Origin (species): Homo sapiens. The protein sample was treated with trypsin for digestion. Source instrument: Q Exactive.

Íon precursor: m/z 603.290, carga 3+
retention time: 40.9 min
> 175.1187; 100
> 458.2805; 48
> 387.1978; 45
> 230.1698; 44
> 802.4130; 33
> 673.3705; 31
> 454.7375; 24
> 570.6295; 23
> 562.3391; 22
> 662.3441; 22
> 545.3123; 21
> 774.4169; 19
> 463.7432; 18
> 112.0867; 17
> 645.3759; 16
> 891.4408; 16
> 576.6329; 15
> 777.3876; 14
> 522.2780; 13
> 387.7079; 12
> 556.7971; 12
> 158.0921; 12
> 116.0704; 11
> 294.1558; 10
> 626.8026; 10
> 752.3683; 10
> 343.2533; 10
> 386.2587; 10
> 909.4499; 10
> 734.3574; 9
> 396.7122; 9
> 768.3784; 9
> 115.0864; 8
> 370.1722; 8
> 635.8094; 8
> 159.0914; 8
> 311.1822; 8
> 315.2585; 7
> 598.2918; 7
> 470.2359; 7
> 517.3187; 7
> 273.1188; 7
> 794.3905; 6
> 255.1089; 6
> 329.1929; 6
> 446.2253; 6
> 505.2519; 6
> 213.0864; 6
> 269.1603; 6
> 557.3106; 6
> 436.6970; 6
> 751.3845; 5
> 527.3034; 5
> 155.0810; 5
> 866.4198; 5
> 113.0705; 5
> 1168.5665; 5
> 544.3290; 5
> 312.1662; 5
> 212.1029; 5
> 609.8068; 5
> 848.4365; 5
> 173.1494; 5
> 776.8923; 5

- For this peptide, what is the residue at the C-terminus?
  It is arginine (R).

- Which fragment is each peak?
  y1	175.1187
y3	387.1978
b1	343.2533
b2	458.2805
b3	545.3123
b4	673.3705
b5	802.4130
b8++	556.7971
y1-NH3	158.0921
y2-NH3	273.1188
y3-NH3	370.1722
y4-H3PO4	470.2359
y5-H3PO4	598.2918
y8-H3PO4++	454.7375
y11-H3PO4++	626.8026
b3-H2O	527.3034
b10-H3PO4++	662.3441
b12-H3PO4++	768.3784
a1	315.2585
a3	517.3187
a4	645.3759
a5	774.4169
precursor-H3PO4+++	570.6295
int. PG	155.0810
int. PD	213.0864
int. PGR	311.1822
imm. R-NH3	112.0867
whole tag	230.1698

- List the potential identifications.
  (tmt)-LDSQEPGRQT(ph)PDR
Chance of being right: 99%

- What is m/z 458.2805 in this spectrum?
  m/z 458.2805 = b2; the first 2 residues (LD), charge 1+.